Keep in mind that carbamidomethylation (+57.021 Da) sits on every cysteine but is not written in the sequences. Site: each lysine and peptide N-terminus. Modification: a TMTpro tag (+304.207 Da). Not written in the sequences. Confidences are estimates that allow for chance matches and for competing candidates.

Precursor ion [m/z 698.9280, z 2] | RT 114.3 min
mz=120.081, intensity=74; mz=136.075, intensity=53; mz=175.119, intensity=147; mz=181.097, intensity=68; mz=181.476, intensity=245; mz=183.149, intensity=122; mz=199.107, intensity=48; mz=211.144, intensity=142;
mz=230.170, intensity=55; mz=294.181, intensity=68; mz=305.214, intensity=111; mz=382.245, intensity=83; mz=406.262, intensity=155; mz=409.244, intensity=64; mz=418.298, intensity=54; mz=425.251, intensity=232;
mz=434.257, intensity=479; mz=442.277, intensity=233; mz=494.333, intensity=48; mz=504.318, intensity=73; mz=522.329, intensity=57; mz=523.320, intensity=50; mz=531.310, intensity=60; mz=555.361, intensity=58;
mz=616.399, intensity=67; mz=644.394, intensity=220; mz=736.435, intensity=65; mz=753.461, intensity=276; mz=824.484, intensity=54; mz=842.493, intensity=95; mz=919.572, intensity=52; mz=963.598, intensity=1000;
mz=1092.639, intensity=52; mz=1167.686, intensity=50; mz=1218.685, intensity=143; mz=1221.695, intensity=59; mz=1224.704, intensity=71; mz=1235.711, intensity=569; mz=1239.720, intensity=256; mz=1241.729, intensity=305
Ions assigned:
m/z 175.119: y1
m/z 442.277: y4
m/z 555.361: y5
m/z 753.461: y7
m/z 963.598: y9
m/z 434.257: b1
m/z 531.310: b2
m/z 644.394: b3
m/z 842.493: b5
m/z 425.251: y4-NH3
m/z 736.435: y7-NH3
m/z 824.484: b5-H2O
m/z 406.262: a1
m/z 616.399: a3
m/z 181.097: int PT-H2O
m/z 183.149: int PL-CO
m/z 199.107: int PT
m/z 211.144: int PL
m/z 409.244: int PLPT
m/z 522.329: int PLPTL
m/z 305.214: whole tag
ID: EPLPTLPLGR, 99%
Modified residues: only the fixed ones
Formula: C58[13C]7H110N14[15N]2O17
Theoretical neutral mass: 1395.8410 Da
Cleavages seen: 6 of 9
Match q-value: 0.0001
Precursor neutral mass: 1395.841 Da
Stretches of unproven order: P4-T5, P7-G9

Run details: Organisms in this study: Homo sapiens and Mus musculus. The study tests whether the enzyme PCMT1 forms the C-terminal cyclic imide degron recognised by cereblon (CRBN), and how PCMT1 and CRBN regulate substrates such as GLUL and PPA1. The deposited runs are high-pH fractions of one TMT-multiplexed proteome of hippocampus from wild-type and Crbn knockout mice, with 4 mice per genotype. The protease used was trypsin. Tandem mass spectra were obtained on Orbitrap Eclipse by means of HCD fragmentation.